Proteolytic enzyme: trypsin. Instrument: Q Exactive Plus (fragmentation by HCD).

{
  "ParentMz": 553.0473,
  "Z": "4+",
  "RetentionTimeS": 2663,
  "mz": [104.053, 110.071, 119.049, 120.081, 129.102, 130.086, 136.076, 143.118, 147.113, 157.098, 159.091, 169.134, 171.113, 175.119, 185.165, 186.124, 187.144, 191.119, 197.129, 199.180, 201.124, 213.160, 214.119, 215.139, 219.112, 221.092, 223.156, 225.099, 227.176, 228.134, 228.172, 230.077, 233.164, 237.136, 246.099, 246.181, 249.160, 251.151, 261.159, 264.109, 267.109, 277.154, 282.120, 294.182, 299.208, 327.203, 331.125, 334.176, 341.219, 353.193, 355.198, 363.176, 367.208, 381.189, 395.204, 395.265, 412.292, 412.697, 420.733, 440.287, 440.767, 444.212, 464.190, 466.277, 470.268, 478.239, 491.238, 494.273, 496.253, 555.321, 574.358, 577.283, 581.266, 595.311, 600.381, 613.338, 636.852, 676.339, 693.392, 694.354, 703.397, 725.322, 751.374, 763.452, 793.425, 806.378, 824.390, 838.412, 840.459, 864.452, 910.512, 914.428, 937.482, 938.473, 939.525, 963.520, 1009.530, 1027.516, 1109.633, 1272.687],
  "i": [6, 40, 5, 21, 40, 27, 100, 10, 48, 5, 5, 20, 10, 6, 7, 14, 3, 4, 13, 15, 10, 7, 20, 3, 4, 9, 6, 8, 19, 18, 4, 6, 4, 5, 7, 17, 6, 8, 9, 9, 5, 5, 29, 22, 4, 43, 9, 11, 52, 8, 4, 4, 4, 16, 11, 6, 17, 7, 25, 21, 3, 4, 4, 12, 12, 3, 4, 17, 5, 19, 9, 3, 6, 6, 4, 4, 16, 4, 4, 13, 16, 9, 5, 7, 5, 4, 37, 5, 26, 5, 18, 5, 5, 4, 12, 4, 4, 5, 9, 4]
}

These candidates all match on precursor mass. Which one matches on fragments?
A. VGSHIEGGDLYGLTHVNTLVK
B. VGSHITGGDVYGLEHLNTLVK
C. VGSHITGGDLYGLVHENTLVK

VGSHITGGDLYGLVHENTLVK, listed as C. Matching b and y ions: 6 for A, 10 for B and 19 for C.

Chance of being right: 0.99
Explained peaks:
ion	m/z
y(1)	147.11
y(2)	246.18
y(5)	574.36
y(6)	703.40
y(7)	840.46
y(7)^2	420.73
y(8)	939.53
y(8)^2	470.27
y(10)	1109.63
y(10)^2	555.32
y(11)	1272.69
y(11)^2	636.85
y(12)^2	693.39
b(2)	157.10
b(4)	381.19
b(5)	494.27
b(9)	824.39
b(9)^2	412.70
b(10)	937.48
y(1)-NH3	130.09
y(2)-H2O	228.17
b(4)-H2O	363.18
b(9)-H2O	806.38
a(2)	129.10
a(4)	353.19
a(5)	466.28
GL-CO internal	143.12
GL internal	171.11
LV-CO internal	185.17
IT-CO internal	187.14
IT-H2O internal	197.13
LV internal	213.16
IT internal	215.14
YG internal	221.09
HI-CO internal	223.16
SH internal	225.10
GGD internal	230.08
VH internal	237.14
LY-CO internal	249.16
HI internal	251.15
GSH-H2O internal	264.11
HE internal	267.11
LY internal	277.15
GSH internal	282.12
TGGD internal	331.13
LYG internal	334.18
GSHI internal	395.20
imm(H)	110.07
imm(Y)	136.08